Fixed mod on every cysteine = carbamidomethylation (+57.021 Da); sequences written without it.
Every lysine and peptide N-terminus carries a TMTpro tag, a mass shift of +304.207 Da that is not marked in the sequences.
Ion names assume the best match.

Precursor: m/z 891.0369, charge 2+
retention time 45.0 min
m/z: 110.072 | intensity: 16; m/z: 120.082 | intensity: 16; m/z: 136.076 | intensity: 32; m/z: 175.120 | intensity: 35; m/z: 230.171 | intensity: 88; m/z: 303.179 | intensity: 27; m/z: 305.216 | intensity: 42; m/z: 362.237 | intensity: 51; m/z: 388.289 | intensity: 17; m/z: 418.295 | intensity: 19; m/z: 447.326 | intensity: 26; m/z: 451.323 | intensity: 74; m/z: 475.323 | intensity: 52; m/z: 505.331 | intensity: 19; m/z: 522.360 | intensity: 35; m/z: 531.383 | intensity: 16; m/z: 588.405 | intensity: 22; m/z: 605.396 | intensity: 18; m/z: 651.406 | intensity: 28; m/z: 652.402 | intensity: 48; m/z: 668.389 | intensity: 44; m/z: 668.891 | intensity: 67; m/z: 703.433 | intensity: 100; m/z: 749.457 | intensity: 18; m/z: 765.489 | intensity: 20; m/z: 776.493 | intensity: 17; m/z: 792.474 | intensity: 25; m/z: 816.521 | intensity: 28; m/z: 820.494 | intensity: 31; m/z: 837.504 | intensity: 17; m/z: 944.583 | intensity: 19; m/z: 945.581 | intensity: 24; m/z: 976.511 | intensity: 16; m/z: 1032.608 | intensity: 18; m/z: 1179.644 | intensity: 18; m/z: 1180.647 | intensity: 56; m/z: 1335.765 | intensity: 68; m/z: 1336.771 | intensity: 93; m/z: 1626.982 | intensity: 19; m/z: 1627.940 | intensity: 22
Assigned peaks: 451.323 (y1+), 522.360 (y2+), 651.406 (y3+), 837.504 (y5+), 362.237 (b1+), 475.323 (b2+), 588.405 (b3+), 703.433 (b4+), 816.521 (b5+), 944.583 (b6+), 505.331 (y2-NH3+), 447.326 (a2+), 305.216 (intact tag)
Candidate: GILDIQSVEAK (0.99)
Modified residues: only the fixed ones; Chemical formula: C67[13C]14H139N15[15N]4O24; Intensity explained: 37%; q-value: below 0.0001; Protein match: Small VCP/p97-interacting protein (Svip, Q3UZP4); Position in protein: 40-50; Measured neutral mass: 1780.059 Da; Order taken from the database: S7-V8

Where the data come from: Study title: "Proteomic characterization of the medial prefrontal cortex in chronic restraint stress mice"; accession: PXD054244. This sample is of Mus musculus origin. Sample conditions: material: medial prefrontal cortex. Cleaved with trypsin. Data acquired on Orbitrap Fusion Lumos.